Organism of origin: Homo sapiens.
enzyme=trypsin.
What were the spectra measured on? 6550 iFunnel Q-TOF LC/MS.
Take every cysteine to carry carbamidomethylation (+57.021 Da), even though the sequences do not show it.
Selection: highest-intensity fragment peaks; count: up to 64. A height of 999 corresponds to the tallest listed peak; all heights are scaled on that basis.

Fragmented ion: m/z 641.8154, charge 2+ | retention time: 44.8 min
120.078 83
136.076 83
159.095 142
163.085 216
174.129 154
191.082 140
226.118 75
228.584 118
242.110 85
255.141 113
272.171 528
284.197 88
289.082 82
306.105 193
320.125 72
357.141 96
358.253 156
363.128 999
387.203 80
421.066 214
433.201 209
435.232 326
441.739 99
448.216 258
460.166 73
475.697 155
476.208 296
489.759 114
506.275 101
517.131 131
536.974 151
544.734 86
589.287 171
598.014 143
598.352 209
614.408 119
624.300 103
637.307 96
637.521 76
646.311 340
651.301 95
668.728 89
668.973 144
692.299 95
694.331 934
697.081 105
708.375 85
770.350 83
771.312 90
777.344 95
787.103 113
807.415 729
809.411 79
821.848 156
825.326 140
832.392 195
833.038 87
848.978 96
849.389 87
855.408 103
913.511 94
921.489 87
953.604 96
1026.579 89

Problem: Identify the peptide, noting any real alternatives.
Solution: {"[Carbamyl]-FDGILGMAYPR": "90%"}

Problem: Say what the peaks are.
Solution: [(120.078, "immonium F"), (136.076, "immonium Y"), (163.085, "a1"), (191.082, "b1"), (255.141, "y2-NH3"), (272.171, "y2"), (284.197, "internal-GIL"), (306.105, "b2"), (363.128, "b3"), (435.232, "y3"), (448.216, "a4"), (476.208, "b4"), (506.275, "y4"), (589.287, "b5"), (637.307, "y5"), (646.311, "b6"), (694.331, "y6"), (777.344, "b7"), (807.415, "y7")]

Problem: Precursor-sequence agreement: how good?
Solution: Since the calculated m/z is 641.8161, the error works out to -1.0 ppm.

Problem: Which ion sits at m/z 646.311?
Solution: Assignment for m/z 646.311: b6, i.e. the first 6 residues (FDGILG), charge 1+.

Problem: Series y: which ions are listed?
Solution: y2, y3, y4, y5, y6 and y7.

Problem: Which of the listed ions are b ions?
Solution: b1, b2, b3, b4, b5, b6 and b7.